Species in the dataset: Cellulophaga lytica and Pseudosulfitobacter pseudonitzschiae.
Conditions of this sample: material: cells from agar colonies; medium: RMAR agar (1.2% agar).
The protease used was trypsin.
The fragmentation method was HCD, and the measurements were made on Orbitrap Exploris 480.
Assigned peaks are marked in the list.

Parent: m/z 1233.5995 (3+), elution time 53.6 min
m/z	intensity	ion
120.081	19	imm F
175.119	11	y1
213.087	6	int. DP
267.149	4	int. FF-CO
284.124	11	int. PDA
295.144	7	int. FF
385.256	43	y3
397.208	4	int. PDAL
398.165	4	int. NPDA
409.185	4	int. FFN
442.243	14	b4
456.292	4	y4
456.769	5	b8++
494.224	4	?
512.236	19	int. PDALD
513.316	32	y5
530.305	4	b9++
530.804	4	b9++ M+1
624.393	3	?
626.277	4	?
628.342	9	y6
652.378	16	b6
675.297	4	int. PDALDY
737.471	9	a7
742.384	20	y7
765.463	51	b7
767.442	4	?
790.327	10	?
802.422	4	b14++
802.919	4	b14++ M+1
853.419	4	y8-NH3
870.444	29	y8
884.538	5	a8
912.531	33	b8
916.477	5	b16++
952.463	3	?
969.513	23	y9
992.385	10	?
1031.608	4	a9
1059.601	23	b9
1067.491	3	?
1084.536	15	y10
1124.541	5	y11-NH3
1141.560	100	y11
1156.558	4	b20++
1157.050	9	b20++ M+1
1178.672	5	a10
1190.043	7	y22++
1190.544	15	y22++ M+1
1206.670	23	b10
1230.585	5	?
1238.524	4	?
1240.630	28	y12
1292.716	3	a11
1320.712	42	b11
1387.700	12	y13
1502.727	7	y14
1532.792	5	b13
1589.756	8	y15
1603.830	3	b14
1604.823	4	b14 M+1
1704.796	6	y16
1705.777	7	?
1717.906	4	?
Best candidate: LGRDPLIFFFNPDALDYDSDFVGDVQNDGAPIR
Confidence: 99%
Runners-up: none in contention
PTMs: none
Chemical formula: C168H244N42O53
Calculated monoisotopic mass: 3697.7689 Da
Precursor mass error: +2.1 ppm
Backbone bonds with an ion: 25 of 32
Organism: Cellulophaga lytica
Measured neutral mass: 3697.777 Da
Termini: one end was not made by the enzyme
Residues whose order the peaks leave open: L1-D4, P5-L6, P12-D13, L15-D16, P31-I32